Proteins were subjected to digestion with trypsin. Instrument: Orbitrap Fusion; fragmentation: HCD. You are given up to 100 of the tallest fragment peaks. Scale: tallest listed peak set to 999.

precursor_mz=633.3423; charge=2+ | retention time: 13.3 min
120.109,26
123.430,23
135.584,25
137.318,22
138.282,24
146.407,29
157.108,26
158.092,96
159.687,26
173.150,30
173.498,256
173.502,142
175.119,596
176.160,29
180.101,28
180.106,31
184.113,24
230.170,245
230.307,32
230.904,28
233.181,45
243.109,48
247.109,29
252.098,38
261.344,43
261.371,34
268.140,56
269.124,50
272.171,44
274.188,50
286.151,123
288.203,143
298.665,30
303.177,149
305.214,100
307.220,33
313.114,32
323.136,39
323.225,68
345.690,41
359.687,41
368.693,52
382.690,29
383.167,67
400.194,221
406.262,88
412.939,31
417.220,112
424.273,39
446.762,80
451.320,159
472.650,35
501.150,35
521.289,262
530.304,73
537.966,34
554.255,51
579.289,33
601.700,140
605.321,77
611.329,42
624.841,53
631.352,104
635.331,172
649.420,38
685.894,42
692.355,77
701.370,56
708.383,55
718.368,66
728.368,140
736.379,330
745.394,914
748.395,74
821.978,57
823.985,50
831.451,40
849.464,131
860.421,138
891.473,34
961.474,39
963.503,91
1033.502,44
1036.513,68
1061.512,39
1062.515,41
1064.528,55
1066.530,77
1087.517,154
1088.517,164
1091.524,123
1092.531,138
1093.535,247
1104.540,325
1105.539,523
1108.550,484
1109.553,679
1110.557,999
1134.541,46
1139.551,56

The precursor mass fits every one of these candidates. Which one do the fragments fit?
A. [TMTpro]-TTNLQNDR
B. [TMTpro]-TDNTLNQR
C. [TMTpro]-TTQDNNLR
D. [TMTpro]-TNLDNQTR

The answer is B.

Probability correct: 99%
Assigned peaks:
mz,ion
175.119,y1
303.177,y2
417.220,y3
530.304,y4
631.352,y5
745.394,y6
860.421,y7
406.262,b1
521.289,b2
635.331,b3
736.379,b4
849.464,b5
963.503,b6
157.108,y1-H2O
158.092,y1-NH3
286.151,y2-NH3
400.194,y3-NH3
728.368,y6-NH3
718.368,b4-H2O
831.451,b5-H2O
708.383,a4
305.214,intact tag